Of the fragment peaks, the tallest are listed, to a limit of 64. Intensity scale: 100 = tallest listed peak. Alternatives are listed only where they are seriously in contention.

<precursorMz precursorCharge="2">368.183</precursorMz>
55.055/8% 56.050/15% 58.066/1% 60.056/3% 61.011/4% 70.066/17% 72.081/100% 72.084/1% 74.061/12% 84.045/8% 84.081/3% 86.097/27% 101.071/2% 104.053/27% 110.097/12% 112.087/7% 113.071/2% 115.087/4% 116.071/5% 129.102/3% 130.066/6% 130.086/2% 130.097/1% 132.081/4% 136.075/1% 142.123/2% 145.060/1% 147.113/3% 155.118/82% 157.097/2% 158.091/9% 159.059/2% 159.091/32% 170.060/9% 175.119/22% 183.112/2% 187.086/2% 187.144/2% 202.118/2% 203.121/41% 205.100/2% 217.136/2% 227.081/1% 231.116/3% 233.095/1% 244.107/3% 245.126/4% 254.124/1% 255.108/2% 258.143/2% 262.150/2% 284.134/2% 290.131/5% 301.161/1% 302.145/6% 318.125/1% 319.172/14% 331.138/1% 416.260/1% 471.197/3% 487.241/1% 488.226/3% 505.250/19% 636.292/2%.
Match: not identified
Observed mass: 734.351 Da

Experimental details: The sample was digested using trypsin. Fragmentation by HCD.